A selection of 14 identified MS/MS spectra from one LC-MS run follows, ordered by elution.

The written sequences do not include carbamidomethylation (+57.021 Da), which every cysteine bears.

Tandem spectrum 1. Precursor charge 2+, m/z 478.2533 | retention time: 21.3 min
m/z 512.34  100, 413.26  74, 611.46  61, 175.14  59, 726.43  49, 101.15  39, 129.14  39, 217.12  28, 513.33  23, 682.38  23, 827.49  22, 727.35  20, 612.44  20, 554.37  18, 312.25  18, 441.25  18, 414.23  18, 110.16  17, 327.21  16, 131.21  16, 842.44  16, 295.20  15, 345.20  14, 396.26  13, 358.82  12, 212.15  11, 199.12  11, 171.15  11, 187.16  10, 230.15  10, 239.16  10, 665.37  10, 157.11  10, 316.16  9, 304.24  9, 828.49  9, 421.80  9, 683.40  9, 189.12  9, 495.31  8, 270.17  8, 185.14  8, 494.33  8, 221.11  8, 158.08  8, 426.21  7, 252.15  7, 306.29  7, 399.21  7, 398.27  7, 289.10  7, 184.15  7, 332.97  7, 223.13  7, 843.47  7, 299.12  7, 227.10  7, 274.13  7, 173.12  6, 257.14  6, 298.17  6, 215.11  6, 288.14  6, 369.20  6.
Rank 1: GATDVVTHR
Est. probability: 99%
Fragment matches:
101.15 a(2)
110.16 immonium H
129.14 b(2)
157.11 y(1)-H2O
175.14 y(1)
212.15 b(3)-H2O
230.15 b(3)
295.20 y(2)-NH3
306.29 y(5)++
312.25 y(2)
327.21 b(4)-H2O
345.20 b(4)
396.26 y(3)-NH3
413.26 y(3)
414.23 y(3) iso1
426.21 b(5)-H2O
494.33 y(4)-H2O
495.31 y(4)-NH3
512.34 y(4)
513.33 y(4) iso1
611.46 y(5)
612.44 y(5) iso1
726.43 y(6)
727.35 y(6) iso1
827.49 y(7)
828.49 y(7) iso1

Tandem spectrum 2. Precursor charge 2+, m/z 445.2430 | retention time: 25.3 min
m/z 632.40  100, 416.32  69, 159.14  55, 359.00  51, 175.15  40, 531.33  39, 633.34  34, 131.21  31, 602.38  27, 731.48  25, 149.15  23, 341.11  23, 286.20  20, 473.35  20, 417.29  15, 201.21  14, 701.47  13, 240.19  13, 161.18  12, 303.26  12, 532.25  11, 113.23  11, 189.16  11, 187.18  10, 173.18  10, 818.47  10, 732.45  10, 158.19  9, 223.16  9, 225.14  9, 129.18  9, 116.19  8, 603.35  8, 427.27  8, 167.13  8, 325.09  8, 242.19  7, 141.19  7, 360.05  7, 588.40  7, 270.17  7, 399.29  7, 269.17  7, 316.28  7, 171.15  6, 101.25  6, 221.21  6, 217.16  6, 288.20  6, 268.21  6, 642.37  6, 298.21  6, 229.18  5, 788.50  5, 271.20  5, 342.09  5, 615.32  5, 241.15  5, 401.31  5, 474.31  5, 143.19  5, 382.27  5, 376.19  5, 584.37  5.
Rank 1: ASVTDIQR
Est. probability: 99%
Fragment matches:
131.21 a(2)
141.19 b(2)-H2O
158.19 y(1)-NH3
159.14 b(2)
175.15 y(1)
240.19 b(3)-H2O
286.20 y(2)-NH3
303.26 y(2)
399.29 y(3)-NH3
416.32 y(3)
417.29 y(3) iso1
474.31 b(5)
531.33 y(4)
532.25 y(4) iso1
615.32 y(5)-NH3
632.40 y(5)
633.34 y(5) iso1
731.48 y(6)
732.45 y(6) iso1
818.47 y(7)

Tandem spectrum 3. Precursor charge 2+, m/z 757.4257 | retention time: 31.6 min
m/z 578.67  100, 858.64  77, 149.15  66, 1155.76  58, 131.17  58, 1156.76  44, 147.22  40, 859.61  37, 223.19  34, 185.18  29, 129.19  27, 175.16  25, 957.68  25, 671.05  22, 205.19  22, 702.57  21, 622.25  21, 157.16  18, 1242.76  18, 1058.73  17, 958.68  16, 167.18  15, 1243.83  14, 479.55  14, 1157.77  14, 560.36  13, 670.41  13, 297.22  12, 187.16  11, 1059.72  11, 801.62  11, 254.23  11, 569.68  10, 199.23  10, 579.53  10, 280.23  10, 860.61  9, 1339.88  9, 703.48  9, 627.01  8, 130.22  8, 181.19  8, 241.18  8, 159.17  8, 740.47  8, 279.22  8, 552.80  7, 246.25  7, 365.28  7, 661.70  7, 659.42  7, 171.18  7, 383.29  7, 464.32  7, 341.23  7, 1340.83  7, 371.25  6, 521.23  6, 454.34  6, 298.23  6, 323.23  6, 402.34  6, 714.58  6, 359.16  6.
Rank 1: SSPSPTVGVNSVVKR
Est. probability: 99%
Fragment matches:
147.22 a(2)
157.16 b(2)-H2O or y(1)-H2O
175.16 b(2) or y(1)
254.23 b(3)-H2O
341.23 b(4)-H2O
359.16 b(4)
402.34 y(3)
479.55 y(9)++
578.67 y(11)++
622.25 y(12)++
670.41 y(13)++ or b(14)++
702.57 y(6)
703.48 y(6) iso1
801.62 y(7)
858.64 y(8)
859.61 y(8) iso1
957.68 y(9)
958.68 y(9) iso1
1058.73 y(10)
1059.72 y(10) iso1
1155.76 y(11)
1156.76 y(11) iso1
1242.76 y(12)
1243.83 y(12) iso1
1339.88 y(13)
1340.83 y(13) iso1

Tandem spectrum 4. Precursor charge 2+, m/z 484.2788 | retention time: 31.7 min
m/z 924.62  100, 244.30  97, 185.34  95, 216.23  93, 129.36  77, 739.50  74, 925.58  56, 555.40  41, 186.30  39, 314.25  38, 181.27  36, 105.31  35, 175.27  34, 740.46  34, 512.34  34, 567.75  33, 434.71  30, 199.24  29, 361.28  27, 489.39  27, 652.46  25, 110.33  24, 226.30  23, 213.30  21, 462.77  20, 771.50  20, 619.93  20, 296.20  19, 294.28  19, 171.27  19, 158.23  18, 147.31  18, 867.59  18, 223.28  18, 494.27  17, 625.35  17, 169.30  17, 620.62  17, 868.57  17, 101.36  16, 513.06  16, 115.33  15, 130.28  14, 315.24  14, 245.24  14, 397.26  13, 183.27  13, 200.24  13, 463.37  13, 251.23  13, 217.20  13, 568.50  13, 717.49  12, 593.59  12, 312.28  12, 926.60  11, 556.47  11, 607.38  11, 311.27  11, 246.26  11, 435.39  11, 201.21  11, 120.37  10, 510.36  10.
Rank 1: VPTDPTIPK
Est. probability: 90%
Fragment matches:
147.31 y(1)
244.30 y(2)
434.71 y(8)++
510.36 b(5)
555.40 y(5)
556.47 y(5) iso1
771.50 y(7)

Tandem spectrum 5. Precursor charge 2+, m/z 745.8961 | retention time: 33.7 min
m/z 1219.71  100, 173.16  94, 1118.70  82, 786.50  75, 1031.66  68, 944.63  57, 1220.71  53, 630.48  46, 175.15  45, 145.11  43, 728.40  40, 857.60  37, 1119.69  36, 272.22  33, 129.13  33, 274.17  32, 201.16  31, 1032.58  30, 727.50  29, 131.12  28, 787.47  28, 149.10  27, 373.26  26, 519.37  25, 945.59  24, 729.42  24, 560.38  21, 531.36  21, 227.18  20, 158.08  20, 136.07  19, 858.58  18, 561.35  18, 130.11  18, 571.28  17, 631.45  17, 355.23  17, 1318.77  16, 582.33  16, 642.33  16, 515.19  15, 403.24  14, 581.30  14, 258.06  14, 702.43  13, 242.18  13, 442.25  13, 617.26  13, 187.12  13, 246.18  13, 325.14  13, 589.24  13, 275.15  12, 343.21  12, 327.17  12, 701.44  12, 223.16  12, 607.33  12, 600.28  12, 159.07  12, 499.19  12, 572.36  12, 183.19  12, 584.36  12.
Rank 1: TAVTSSSAGVVQEVR
Est. probability: 99%
Fragment matches:
145.11 a(2)
158.08 y(1)-NH3
173.16 b(2)
175.15 y(1)
272.22 b(3)
274.17 y(2)
355.23 b(4)-H2O
373.26 b(4)
403.24 y(3)
442.25 b(5)-H2O
519.37 a(6)
531.36 y(4)
630.48 y(5)
631.45 y(5) iso1
786.50 y(7)
787.47 y(7) iso1
857.60 y(8)
858.58 y(8) iso1
944.63 y(9)
945.59 y(9) iso1
1031.66 y(10)
1032.58 y(10) iso1
1118.70 y(11)
1119.69 y(11) iso1
1219.71 y(12)
1220.71 y(12) iso1
1318.77 y(13)

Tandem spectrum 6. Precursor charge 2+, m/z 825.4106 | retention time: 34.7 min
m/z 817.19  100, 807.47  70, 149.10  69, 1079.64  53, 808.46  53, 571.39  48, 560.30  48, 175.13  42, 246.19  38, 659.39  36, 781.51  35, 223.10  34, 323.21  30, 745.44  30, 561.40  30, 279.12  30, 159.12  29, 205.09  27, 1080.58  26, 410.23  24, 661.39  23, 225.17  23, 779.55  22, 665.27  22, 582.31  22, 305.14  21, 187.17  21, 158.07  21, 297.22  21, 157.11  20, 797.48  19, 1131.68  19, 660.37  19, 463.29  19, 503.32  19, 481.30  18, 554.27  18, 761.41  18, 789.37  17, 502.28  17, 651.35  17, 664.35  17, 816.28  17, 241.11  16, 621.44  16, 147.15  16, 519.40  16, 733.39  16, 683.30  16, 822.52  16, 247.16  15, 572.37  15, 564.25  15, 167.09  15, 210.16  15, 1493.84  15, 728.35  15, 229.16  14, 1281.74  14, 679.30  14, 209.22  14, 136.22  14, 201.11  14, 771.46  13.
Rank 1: RLVSDSTVLCPSCR
Est. probability: 90%
Fragment matches:
157.11 y(1)-H2O
158.07 y(1)-NH3
175.13 y(1)
502.28 y(4)-NH3
519.40 y(4)
554.27 b(5)-NH3
571.39 b(5)
572.37 b(5) iso1
661.39 y(5)-H2O
679.30 y(5)
816.28 precursor-H2O++
1079.64 y(9)
1080.58 y(9) iso1
1131.68 b(10)
1281.74 y(11)
1493.84 y(13)

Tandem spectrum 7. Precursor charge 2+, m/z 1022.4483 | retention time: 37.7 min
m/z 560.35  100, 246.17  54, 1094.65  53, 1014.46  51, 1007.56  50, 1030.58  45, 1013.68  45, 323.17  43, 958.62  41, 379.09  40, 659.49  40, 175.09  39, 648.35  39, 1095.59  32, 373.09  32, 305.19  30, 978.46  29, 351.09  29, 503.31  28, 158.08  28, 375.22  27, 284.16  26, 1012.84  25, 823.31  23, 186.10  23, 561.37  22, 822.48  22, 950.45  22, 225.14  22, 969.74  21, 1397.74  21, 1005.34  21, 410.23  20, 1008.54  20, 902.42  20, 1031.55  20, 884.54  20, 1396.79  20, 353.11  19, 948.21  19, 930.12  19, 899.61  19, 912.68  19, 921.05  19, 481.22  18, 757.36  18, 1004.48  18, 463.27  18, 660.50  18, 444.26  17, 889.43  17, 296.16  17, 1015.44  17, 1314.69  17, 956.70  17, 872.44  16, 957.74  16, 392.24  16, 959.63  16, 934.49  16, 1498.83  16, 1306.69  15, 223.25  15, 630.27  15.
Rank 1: MGICGEHGGDPATIGFCHK
Est. probability: 90%
Fragment matches:
284.16 b(3)-H2O or y(2)
444.26 y(3) or b(4)-H2O
648.35 y(5) or b(6)
757.36 a(7)
1013.68 precursor-H2O++
1014.46 b(10)
1015.44 b(10) iso1
1030.58 y(9)
1031.55 y(9) iso1
1396.79 y(13)
1397.74 y(13) iso1

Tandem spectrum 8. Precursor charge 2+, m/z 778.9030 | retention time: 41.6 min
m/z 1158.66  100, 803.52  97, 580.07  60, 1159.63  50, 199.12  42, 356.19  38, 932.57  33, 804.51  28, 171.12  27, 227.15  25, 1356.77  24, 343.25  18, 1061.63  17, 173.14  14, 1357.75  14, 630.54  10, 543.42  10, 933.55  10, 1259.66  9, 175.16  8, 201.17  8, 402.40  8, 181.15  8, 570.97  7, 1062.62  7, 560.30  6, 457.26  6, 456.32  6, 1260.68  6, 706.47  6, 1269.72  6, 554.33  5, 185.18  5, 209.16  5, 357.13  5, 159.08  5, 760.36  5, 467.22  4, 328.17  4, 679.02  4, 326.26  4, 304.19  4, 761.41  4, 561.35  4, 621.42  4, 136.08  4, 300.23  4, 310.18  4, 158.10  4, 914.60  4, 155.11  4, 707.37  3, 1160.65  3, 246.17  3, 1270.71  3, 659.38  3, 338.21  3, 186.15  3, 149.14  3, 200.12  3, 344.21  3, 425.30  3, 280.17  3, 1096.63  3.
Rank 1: VTPTPEEPYSLPAR
Est. probability: 99%
Fragment matches:
136.08 immonium Y
158.10 y(1)-NH3
173.14 a(2)
175.16 y(1)
201.17 b(2)
246.17 y(2)
280.17 b(3)-H2O
326.26 y(3)-NH3
343.25 y(3)
402.40 y(7)++
456.32 y(4)
543.42 y(5)
580.07 y(10)++
630.54 y(11)++
679.02 y(12)++
706.47 y(6)
803.52 y(7)
804.51 y(7) iso1
914.60 y(8)-H2O
932.57 y(8)
933.55 y(8) iso1
1061.63 y(9)
1062.62 y(9) iso1
1158.66 y(10)
1159.63 y(10) iso1
1259.66 y(11)
1260.68 y(11) iso1
1356.77 y(12)
1357.75 y(12) iso1

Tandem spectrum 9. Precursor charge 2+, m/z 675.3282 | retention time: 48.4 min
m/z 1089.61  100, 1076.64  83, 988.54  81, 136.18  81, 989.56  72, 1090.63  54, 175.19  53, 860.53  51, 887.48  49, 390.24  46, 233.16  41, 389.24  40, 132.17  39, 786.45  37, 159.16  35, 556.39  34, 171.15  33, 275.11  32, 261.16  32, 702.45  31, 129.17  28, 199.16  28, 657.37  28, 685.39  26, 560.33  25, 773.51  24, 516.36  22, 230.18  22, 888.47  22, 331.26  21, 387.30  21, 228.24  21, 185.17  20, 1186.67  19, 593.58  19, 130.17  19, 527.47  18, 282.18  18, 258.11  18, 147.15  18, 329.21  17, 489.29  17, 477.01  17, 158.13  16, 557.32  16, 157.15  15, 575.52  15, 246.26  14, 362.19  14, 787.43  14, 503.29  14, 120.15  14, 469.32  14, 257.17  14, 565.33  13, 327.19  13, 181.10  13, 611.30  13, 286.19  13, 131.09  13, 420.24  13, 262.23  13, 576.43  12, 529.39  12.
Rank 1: YPTTTTESFFR
Est. probability: 99%
Fragment matches:
120.15 immonium F
157.15 y(1)-H2O
158.13 y(1)-NH3
175.19 y(1)
233.16 a(2)
261.16 b(2)
362.19 b(3)
469.32 y(3)
556.39 y(4)
557.32 y(4) iso1
685.39 y(5)
786.45 y(6)
787.43 y(6) iso1
887.48 y(7)
888.47 y(7) iso1
988.54 y(8)
1089.61 y(9)
1090.63 y(9) iso1
1186.67 y(10)

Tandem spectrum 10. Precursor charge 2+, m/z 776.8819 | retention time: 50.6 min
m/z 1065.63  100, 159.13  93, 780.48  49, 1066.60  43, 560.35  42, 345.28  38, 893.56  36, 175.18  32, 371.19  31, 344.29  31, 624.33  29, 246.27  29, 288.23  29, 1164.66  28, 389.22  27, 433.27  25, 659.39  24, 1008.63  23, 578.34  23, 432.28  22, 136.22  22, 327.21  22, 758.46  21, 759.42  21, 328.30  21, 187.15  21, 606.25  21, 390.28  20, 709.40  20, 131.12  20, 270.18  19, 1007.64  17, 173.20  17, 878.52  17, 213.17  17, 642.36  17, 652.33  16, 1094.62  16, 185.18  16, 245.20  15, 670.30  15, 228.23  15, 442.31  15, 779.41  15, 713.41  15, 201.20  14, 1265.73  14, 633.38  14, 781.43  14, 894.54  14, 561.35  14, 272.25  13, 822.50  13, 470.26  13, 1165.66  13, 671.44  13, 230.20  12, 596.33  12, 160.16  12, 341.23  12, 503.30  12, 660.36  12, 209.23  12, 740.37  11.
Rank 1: TGETVGDIAMQQFR
Est. probability: 99%
Fragment matches:
131.12 a(2)
159.13 b(2)
175.18 y(1)
270.18 b(3)-H2O
288.23 b(3)
371.19 b(4)-H2O
389.22 b(4)
432.28 y(3)-H2O
433.27 y(3)-NH3
470.26 b(5)-H2O
560.35 y(4)-H2O
578.34 y(4)
633.38 y(11)++
642.36 b(7)-H2O
709.40 y(5)
780.48 y(6)
781.43 y(6) iso1
893.56 y(7)
894.54 y(7) iso1
1008.63 y(8)
1065.63 y(9)
1066.60 y(9) iso1
1164.66 y(10)
1165.66 y(10) iso1
1265.73 y(11)

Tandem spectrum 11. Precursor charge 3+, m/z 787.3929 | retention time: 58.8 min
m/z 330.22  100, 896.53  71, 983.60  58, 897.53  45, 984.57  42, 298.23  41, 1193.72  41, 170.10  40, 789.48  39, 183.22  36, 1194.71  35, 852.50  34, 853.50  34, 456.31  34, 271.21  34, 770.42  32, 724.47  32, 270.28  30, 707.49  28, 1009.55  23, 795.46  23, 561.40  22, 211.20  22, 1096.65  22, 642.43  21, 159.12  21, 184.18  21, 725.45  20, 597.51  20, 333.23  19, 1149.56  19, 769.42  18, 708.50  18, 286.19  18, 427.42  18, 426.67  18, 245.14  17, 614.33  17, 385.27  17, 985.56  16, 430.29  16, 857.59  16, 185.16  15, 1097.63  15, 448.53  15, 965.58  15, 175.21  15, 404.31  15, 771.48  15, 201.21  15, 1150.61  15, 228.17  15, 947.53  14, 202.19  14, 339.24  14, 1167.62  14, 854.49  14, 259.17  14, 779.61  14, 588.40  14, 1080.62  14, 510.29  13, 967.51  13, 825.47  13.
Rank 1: LSDGHGEEAIASPLSTAYWISR
Est. probability: 99%
Fragment matches:
159.12 immonium W
175.21 y(1)
183.22 b(2)-H2O
201.21 b(2)
298.23 b(3)-H2O
510.29 b(5)
561.40 y(4)
597.51 y(10)++
724.47 y(5)
795.46 y(6)
825.47 b(8)
896.53 y(7)
965.58 y(8)-H2O
983.60 y(8)
984.57 y(8) iso1
1009.55 b(10)
1080.62 b(11) or y(20)++
1096.65 y(9)
1097.63 y(9) iso1
1149.56 b(12)-H2O
1150.61 b(12)-H2O iso1
1167.62 b(12)
1193.72 y(10)
1194.71 y(10) iso1

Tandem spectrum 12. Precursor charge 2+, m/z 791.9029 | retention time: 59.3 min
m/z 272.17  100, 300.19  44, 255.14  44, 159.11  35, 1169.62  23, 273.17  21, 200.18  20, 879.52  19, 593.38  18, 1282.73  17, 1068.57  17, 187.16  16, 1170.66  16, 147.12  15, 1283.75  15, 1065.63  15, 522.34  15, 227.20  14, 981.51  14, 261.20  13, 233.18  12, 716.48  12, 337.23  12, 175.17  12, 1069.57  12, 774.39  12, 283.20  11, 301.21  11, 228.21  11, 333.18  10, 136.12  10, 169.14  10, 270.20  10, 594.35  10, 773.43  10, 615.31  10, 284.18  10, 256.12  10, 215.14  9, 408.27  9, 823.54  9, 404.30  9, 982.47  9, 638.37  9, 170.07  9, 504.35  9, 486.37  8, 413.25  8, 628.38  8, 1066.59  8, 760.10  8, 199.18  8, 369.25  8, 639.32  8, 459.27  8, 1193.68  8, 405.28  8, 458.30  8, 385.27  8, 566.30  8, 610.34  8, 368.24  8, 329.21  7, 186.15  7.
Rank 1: LFEQWYTETIPR
Est. probability: 99%
Fragment matches:
136.12 immonium Y
159.11 immonium W
175.17 y(1)
233.18 a(2)
255.14 y(2)-NH3
261.20 b(2)
272.17 y(2)
368.24 y(3)-NH3
385.27 y(3)
486.37 y(4)
615.31 y(5)
716.48 y(6)
879.52 y(7)
1065.63 y(8)
1066.59 y(8) iso1
1193.68 y(9)

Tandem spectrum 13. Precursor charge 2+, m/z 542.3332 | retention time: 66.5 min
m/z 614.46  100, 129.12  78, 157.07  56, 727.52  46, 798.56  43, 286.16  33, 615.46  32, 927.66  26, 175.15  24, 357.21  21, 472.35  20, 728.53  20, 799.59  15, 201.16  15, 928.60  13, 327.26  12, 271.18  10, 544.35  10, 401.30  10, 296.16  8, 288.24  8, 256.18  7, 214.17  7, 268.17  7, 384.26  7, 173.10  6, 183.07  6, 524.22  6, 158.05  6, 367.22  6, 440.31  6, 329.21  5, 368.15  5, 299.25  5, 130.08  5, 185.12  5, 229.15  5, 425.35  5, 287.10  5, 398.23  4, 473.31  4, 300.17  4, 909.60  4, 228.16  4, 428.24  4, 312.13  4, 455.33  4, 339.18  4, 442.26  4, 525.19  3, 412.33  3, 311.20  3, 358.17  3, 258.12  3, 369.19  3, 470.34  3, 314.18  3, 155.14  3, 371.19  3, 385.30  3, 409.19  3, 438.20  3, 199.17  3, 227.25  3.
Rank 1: GVEAIAAALLR
Est. probability: 99%
Fragment matches:
129.12 a(2)
157.07 b(2)
175.15 y(1)
258.12 a(3)
268.17 b(3)-H2O
271.18 y(2)-NH3
286.16 b(3)
288.24 y(2)
329.21 a(4)
339.18 b(4)-H2O
357.21 b(4)
358.17 b(4) iso1
384.26 y(3)-NH3
401.30 y(3)
442.26 a(5)
470.34 b(5)
472.35 y(4)
473.31 y(4) iso1
614.46 y(6)
615.46 y(6) iso1
727.52 y(7)
728.53 y(7) iso1
798.56 y(8)
799.59 y(8) iso1
927.66 y(9)
928.60 y(9) iso1

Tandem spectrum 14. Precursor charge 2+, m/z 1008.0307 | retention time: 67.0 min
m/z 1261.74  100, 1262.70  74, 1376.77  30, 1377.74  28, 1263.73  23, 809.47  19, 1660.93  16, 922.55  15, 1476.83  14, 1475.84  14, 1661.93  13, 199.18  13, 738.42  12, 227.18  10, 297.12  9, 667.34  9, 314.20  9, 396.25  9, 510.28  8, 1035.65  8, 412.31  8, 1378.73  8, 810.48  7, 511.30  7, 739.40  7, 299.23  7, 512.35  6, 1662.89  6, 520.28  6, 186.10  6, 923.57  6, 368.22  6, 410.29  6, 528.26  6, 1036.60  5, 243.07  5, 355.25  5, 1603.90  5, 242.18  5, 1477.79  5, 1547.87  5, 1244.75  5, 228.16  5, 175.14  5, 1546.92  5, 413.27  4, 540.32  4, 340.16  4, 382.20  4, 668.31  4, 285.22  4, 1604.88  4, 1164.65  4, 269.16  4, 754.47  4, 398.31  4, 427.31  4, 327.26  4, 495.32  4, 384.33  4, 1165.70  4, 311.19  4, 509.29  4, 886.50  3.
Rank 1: LLQGGAVDPELLAAFNCAR
Est. probability: 99%
Fragment matches:
175.14 y(1)
199.18 a(2)
227.18 b(2)
327.26 a(3)
355.25 b(3)
384.33 a(4)
412.31 b(4)
520.28 y(4)
540.32 b(6)
667.34 y(5)
668.31 y(5) iso1
738.42 y(6)
739.40 y(6) iso1
754.47 b(8)
809.47 y(7)
810.48 y(7) iso1
922.55 y(8)
923.57 y(8) iso1
1035.65 y(9)
1036.60 y(9) iso1
1164.65 y(10)
1165.70 y(10) iso1
1244.75 y(11)-NH3
1261.74 y(11)
1262.70 y(11) iso1
1376.77 y(12)
1377.74 y(12) iso1
1475.84 y(13)
1476.83 y(13) iso1
1546.92 y(14)
1547.87 y(14) iso1
1603.90 y(15)
1604.88 y(15) iso1
1660.93 y(16)
1661.93 y(16) iso1

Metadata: Taxonomy: Trypanosoma brucei. Conditions of this sample: strain: procyclic form 29-13; material: mitochondrial extract; extract: streptavidin pulldown of biotinylated proteins; genotype: RESC6-TurboID, RESC14 RNAi. Protease for the digest: trypsin. Instrument: Orbitrap Fusion Lumos, HCD. Expect fragment mass errors of up to 0.5 m/z.